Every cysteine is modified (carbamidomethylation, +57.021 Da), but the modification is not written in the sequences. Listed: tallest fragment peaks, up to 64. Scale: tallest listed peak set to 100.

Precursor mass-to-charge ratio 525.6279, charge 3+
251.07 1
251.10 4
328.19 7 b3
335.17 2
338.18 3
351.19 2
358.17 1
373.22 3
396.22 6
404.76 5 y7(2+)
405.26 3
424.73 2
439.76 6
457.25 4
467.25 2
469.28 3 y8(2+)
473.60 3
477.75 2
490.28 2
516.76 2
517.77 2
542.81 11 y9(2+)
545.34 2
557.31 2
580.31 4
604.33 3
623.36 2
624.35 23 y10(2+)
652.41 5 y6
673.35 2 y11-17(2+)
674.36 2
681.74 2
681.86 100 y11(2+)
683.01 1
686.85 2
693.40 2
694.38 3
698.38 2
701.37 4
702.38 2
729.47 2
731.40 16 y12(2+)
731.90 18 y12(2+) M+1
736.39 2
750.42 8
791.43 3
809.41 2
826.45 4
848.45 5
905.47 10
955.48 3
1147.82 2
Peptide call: LVDYFERPPLLGR (prob. 0.99)
Monoisotopic mass: 1573.8617 Da
Matched intensity: 61%
Bond coverage: 7 of 12
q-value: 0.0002
Source protein: Cephalosporin hydroxylase family protein (MXAN_4410, Q1D442)
Position in protein: 110-122
Measured neutral mass: 1573.862 Da
Stretches of unproven order: P8-R13

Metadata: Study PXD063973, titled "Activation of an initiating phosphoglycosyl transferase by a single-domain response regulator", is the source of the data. Organism(s): Myxococcus xanthus DK 1622. The sample: strain: DK1622 background; material: cells. Enzymatic digestion was performed using trypsin. Note that the data were acquired on Orbitrap Exploris 480 with HCD fragmentation.